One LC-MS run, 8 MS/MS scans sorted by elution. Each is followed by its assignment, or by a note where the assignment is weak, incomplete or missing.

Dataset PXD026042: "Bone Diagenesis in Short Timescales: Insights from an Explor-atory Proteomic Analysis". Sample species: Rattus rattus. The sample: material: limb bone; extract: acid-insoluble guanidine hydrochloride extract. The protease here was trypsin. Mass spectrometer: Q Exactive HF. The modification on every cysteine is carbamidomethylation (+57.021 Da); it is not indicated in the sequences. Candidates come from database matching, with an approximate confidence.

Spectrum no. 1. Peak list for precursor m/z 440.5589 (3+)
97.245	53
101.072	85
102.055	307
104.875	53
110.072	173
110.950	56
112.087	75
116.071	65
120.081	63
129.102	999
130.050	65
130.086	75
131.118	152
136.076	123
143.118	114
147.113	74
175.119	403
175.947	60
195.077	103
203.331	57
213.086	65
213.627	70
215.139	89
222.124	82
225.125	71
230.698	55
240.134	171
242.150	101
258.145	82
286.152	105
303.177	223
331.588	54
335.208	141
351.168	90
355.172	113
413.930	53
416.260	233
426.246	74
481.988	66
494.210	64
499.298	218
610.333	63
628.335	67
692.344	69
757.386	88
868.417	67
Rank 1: EKLQEEM[Oxidation]LQR
Confidence in the match: good, 90%
Fragment assignments: Imm-Q at 101.072, a1 at 102.055, Imm-R-NH3 at 112.087, y1 at 175.119, b2-H2O at 240.134, b2 at 258.145, y2-NH3 at 286.152, y2 at 303.177, y3 at 416.260, y4-CH4SO at 499.298, b5 at 628.335, y5 at 692.344, b6 at 757.386

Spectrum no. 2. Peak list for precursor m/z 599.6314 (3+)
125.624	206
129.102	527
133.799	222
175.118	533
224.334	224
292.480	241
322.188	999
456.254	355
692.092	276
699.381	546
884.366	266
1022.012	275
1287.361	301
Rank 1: RDLAKDITSDTSGDFR
Confidence in the match: good, 90%
Fragment assignments: y1 at 175.118, y2 at 322.188, b4 at 456.254, b6 at 699.381, y8 at 884.366

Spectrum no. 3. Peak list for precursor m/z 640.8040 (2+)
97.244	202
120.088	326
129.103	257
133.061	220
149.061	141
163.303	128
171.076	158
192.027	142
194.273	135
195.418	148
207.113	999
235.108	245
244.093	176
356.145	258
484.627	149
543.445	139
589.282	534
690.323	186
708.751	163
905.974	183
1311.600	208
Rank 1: SFDQLTPEESK
Confidence in the match: good, 90%
Fragment assignments: y1-H2O at 129.103, a2 at 207.113, b2 at 235.108, internal PEE at 356.145, y5 at 589.282, y6 at 690.323

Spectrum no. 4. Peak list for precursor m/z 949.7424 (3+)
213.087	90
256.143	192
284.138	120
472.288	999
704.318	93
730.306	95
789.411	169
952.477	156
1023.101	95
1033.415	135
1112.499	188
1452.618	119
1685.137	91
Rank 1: ENFCRNPDSSTSGPWCYTTDPTVR
Confidence in the match: tentative, 60%
Fragment assignments: internal PD at 213.087, internal PW-CO at 256.143, internal PW at 284.138, y4 at 472.288, y7 at 789.411, y8 at 952.477, b8 at 1033.415, y9 at 1112.499

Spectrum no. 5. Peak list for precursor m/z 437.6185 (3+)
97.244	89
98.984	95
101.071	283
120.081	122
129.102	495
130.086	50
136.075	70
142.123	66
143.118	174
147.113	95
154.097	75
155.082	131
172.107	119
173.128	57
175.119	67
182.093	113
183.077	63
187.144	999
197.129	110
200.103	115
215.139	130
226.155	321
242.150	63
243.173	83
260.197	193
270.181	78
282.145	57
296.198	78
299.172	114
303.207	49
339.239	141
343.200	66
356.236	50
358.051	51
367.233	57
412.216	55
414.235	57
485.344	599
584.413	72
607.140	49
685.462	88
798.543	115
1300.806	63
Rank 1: TIQAVLTVPKLK
Confidence in the match: firm, 99%
Fragment assignments: Imm-Q at 101.071, y1-H2O at 129.102, y1-NH3 at 130.086, y1 at 147.113, internal QA-CO at 172.107, a2 at 187.144, b2-H2O at 197.129, internal QA at 200.103, b2 at 215.139, internal PK at 226.155, internal IQ at 242.150, y4^2+ at 243.173, y2 at 260.197, internal QAV at 299.172, internal PKL at 339.239, b3 at 343.200, b4 at 414.235, y4 at 485.344, y5 at 584.413, y6 at 685.462, y7 at 798.543

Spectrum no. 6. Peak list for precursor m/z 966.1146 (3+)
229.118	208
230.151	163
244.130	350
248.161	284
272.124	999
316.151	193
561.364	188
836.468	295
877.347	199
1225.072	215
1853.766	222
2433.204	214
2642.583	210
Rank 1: DGVLDSVTDQDSKDSTYSM[Oxidation]SSTLSLTK
Confidence in the match: tentative, 60%
Fragment assignments: internal LD at 229.118, y2-H2O at 230.151, a3 at 244.130, y2 at 248.161, b3 at 272.124, internal LDS at 316.151, y5 at 561.364, y8 at 836.468

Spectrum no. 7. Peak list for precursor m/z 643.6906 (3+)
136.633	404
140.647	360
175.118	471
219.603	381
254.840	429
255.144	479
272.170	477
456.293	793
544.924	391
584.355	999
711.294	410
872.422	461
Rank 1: LYRLDLSENQIQAIPR
Confidence in the match: good, 85%
Fragment assignments: y1 at 175.118, y2-NH3 at 255.144, y2 at 272.170, y4 at 456.293, y5 at 584.355

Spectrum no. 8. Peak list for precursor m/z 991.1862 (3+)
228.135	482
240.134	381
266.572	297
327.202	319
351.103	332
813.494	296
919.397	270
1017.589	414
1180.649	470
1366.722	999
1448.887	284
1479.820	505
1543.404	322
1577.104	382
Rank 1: NLVKTNCELYEKLGEYGFQNAILVR
Confidence in the match: good, 90%
Fragment assignments: b2 at 228.135, b3 at 327.202, y7 at 813.494, y9 at 1017.589, y10 at 1180.649, y12 at 1366.722, y13 at 1479.820